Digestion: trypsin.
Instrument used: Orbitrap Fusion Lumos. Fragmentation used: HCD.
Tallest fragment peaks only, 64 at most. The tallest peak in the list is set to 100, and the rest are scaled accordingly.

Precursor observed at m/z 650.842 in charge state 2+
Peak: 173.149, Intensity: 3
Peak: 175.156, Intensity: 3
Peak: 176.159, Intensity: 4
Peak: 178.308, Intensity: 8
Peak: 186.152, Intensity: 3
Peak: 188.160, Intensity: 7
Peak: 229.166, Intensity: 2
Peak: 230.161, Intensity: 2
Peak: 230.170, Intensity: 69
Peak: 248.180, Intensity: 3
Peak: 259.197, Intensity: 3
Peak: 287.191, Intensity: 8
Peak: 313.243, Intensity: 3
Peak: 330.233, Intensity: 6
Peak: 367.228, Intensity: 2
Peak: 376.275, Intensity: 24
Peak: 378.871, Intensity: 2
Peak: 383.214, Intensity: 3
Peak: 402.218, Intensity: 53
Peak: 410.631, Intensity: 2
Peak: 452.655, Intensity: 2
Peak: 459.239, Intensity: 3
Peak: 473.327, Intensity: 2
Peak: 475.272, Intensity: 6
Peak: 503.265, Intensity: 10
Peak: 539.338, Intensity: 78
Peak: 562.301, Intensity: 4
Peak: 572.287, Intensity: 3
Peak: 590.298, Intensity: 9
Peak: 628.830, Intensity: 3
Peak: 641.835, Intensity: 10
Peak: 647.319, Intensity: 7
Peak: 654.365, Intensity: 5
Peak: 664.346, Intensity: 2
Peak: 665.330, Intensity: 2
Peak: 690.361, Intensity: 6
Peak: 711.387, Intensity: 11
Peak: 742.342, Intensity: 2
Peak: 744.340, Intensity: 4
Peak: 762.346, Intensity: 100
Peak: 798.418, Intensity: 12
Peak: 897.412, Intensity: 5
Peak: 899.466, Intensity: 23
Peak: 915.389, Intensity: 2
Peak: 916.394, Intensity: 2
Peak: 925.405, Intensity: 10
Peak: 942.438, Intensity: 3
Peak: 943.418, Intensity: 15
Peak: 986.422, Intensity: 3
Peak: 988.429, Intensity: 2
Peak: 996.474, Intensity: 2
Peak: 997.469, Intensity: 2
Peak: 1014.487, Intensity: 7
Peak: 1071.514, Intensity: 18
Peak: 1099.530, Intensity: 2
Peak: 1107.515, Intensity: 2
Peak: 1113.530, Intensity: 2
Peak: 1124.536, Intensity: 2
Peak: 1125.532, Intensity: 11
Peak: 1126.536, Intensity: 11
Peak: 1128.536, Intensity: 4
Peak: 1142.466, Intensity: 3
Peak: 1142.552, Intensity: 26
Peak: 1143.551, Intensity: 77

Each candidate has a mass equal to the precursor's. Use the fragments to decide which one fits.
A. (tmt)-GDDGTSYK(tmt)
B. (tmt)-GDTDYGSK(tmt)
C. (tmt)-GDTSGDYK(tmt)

Candidate C. The b and y ions that match come to 8 for A, 8 for B and 14 for C.

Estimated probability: 99%
Marked peaks:
376.28	y1
539.34	y2
654.37	y3
711.39	y4
798.42	y5
899.47	y6
1014.49	y7
287.19	b1
402.22	b2
503.27	b3
590.30	b4
647.32	b5
762.35	b6
925.41	b7
996.47	y7-H2O
997.47	y7-NH3
572.29	b4-H2O
744.34	b6-H2O
259.20	a1
475.27	a3
562.30	a4
897.41	a7
641.84	prec-H2O(2+)
230.17	tag ion